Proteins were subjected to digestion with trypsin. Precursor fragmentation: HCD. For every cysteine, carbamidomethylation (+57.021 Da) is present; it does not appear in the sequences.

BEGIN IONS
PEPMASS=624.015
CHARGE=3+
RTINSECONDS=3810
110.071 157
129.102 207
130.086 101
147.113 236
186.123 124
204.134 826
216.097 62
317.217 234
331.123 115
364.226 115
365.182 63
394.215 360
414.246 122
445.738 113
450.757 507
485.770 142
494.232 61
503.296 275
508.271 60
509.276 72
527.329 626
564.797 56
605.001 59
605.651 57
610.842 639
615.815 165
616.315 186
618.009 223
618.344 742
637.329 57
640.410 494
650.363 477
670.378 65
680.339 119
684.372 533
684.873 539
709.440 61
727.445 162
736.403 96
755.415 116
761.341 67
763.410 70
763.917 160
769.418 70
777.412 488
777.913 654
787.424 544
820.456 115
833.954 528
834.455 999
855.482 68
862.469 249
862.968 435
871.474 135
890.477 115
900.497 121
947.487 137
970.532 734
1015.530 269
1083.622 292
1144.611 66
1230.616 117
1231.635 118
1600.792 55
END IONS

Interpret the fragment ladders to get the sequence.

The precursor has m/z 624.015 and charge 3+, which gives a neutral mass of 1869.023 Da.

Beginning at water plus a proton (19.018), read the y ions from the C-terminus:
y1 147.113: +128.095 = K
y2 204.134: +57.021 = G
y3 317.217: +113.083 = L/I
y4 503.296: +186.079 = W
y5 650.363: +147.067 = F
y6 787.424: +137.061 = H
y7 900.497: +113.073 = L/I
y8 1015.530: +115.033 = D
y10 1230.616: +215.086 = a gap (could be N + T, or Q + S, in either order)
How far from the last y ion to MH+? 639.41 = a gap (residues unknown)

The b-ion series, read from the N-terminus, with a start of 1.007 (one proton):
b ion 414.246: +413.239 = a gap (residues unknown)
b ion 527.329: +113.083 = L/I
b ion 640.410: +113.081 = L/I
b ion 727.445: +87.035 = S
b ion 970.532: +243.087 = a gap (could be D + Q, or E + N, or G + W, in either order)
b ion 1083.622: +113.090 = L/I

Between the cleavages of b 727.445 and y 1015.530, by the precursor mass: 128.06 = Q

So far the sequence reads (413.239 Da)LLSQDLHFWLGK, with masses in place of the unread parts. Read L as L or I.

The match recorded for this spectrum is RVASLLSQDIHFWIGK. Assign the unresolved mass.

413.239: RVAS, 413.239 by calculation
Total: 1869.026 Da calculated, 1869.023 Da from the precursor.

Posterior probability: 99%
Peak assignments:
ion	m/z
y1	147.113
y2	204.134
y3	317.217
y4	503.296
y5	650.363
y6	787.424
y6²⁺	394.215
y7	900.497
y7²⁺	450.757
y8	1015.530
y8²⁺	508.271
y10	1230.616
y10²⁺	615.815
b4	414.246
b5	527.329
b6	640.410
b7	727.445
b7²⁺	364.226
b9	970.532
b9²⁺	485.770
b10	1083.622
b11²⁺	610.842
b12²⁺	684.372
b13²⁺	777.412
b14²⁺	833.954
b15²⁺	862.469
y1-H2O	129.102
y1-NH3	130.086
y2-H2O	186.123
y13-H2O²⁺	763.410
b7-H2O	709.440
precursor-H2O³⁺	618.009
precursor-NH3³⁺	618.344
int. SQ	216.097
int. SQD	331.123
int. QDIH	494.232
immonium H	110.071
y10²⁺ 13C	616.315
b12²⁺ 13C	684.873
b13²⁺ 13C	777.913
b14²⁺ 13C	834.455
b15²⁺ 13C	862.968